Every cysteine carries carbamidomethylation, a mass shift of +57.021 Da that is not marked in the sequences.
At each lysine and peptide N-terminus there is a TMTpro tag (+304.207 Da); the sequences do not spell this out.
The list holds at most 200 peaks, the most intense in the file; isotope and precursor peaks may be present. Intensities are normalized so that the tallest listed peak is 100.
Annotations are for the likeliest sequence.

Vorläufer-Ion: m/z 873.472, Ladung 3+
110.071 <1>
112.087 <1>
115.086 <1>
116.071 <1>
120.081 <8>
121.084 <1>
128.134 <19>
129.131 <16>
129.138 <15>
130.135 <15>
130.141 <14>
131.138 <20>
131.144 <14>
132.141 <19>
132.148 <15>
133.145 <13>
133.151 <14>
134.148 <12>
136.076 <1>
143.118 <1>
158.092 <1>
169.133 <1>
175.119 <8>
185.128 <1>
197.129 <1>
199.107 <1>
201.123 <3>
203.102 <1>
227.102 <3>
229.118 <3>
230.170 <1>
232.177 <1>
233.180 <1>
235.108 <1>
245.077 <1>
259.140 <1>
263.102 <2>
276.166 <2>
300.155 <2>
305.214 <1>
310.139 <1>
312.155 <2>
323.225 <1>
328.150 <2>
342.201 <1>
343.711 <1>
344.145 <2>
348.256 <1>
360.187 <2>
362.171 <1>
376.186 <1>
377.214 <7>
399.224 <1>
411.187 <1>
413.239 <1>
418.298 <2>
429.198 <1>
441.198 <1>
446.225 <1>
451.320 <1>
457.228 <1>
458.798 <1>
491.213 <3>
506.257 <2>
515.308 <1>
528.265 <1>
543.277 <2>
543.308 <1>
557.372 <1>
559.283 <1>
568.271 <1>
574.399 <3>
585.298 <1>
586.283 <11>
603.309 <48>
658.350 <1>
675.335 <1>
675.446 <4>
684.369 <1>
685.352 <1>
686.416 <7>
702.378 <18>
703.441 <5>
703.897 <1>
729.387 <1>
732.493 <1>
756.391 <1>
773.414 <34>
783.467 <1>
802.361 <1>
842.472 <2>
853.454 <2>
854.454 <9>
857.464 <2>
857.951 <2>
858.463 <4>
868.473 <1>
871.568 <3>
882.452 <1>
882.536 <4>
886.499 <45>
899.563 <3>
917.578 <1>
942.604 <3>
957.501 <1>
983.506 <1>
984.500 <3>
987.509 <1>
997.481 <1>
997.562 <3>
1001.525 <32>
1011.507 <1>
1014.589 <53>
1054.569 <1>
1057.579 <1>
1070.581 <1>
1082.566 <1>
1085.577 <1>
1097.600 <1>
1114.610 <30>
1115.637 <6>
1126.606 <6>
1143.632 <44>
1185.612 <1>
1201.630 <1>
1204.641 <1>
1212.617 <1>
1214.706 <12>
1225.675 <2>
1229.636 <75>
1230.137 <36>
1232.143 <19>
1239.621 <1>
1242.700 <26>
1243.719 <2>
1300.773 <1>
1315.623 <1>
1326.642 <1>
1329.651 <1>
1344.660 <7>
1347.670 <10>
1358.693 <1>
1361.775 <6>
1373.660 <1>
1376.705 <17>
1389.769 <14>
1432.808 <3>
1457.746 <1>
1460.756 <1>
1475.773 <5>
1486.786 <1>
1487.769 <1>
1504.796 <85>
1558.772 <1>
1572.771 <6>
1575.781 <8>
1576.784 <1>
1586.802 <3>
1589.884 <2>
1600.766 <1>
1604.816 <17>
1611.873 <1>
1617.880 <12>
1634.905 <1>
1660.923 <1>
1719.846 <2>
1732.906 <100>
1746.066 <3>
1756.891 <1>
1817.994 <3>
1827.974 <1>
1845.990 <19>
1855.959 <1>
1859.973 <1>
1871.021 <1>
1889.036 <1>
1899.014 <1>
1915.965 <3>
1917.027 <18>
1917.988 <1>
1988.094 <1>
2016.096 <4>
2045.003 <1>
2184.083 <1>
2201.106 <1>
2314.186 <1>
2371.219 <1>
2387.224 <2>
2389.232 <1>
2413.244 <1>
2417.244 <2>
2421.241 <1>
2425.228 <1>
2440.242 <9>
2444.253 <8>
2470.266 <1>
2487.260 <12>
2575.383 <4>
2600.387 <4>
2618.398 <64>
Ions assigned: 175.119 y1 +R; 276.166 y2 +T; 377.214 y3 +T; 506.257 y4 +E; 603.309 y5 +P; 702.378 y6 +V; 773.414 y7 +A; 886.499 y8 +L; 1001.525 y9 +D; 1114.610 y10 +L; 1229.636 y11 +D; 1376.705 y12 +F; 1475.773 y13 +V; 1604.816 y14 +E; 1719.846 y15 +D; 1915.965 y17 +PV; 2045.003 y18 +E; 2201.106 y19 +R; 418.298 b1 +L; 574.399 b2 +R; 703.441 b3 +E; 899.563 b5 +PV; 1014.589 b6 +D; 1143.632 b7 +E; 1242.700 b8 +V; 1389.769 b9 +F; 1504.796 b10 +D; 1617.880 b11 +L; 1732.906 b12 +D; 1845.990 b13 +L; 1917.027 b14 +A; 2016.096 b15 +V; 158.092 y1-NH3; 259.140 y2-NH3; 360.187 y3-NH3; 585.298 y5-H2O; 586.283 y5-NH3; 684.369 y6-H2O; 685.352 y6-NH3; 756.391 y7-NH3; 983.506 y9-H2O; 984.500 y9-NH3; 1212.617 y11-NH3; 1358.693 y12-H2O; 729.387 y13-H2O^2; 1586.802 y14-H2O; 2184.083 y19-NH3; 557.372 b2-NH3; 686.416 b3-NH3; 343.711 b3-NH3^2; 783.467 b4-NH3; 882.536 b5-NH3; 997.562 b6-NH3; 1126.606 b7-NH3; 1225.675 b8-NH3; 1486.786 b10-H2O; 1487.769 b10-NH3; 857.951 b12-H2O^2; 1827.974 b13-H2O; 1899.014 b14-H2O; 675.446 a3; 871.568 a5; 1115.637 a7; 1214.706 a8; 1361.775 a9; 1589.884 a11; 1817.994 a13; 1889.036 a14; 1988.094 a15; 2618.398 p; 169.133 int(PV-CO); 185.128 int(LA); 197.129 int(PV); 199.107 int(EP-CO); 201.123 int(EV-CO); 203.102 int(TT); 227.102 int(EP); 229.118 int(EV); 235.108 int(FD-CO); 245.077 int(DE); 263.102 int(FD); 300.155 int(DLA); 310.139 int(PET-H2O); 312.155 int(PVD); 328.150 int(PET); 342.201 int(LDL); 344.145 int(VDE); 362.171 int(VFD); 376.186 int(EVF); 399.224 int(DLAV); 413.239 int(LDLA); 429.198 int(PETT); 441.198 int(EPVD); 457.228 int(DLDL); 491.213 int(DEVF); 112.087 imm. R-NH3; 120.081 imm. F; 305.214 tag ion; 128.134 reporter; 129.131 reporter; 129.138 reporter; 130.135 reporter; 130.141 reporter; 131.138 reporter; 131.144 reporter; 132.141 reporter; 132.148 reporter; 133.145 reporter; 133.151 reporter; 134.148 reporter; 121.084 imm. F 13C
Peptide call: LREPVDEVFDLDLAVPETTR
Chance of being right: 0.99
Next best: n/a
Modifications: only the fixed ones; Monoisotopic mass: 2617.3924 Da; Intensity explained: 84%; Bonds covered: 18 of 19; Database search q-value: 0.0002; Organism: Rattus norvegicus

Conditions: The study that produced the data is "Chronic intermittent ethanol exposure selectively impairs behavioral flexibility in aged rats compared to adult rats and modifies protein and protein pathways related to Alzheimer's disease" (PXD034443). The sample was prepared from Rattus norvegicus. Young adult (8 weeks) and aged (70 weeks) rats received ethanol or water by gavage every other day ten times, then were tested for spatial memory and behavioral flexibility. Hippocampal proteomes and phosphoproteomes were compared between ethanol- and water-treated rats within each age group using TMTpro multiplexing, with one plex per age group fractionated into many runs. Experimental condition: material: hippocampus; time: aged (70 weeks old at start); tmt mix: ethanol gavage and water gavage rats; fraction: 16. Enzyme used for proteolysis: trypsin. Instrument of acquisition: Q Exactive HF.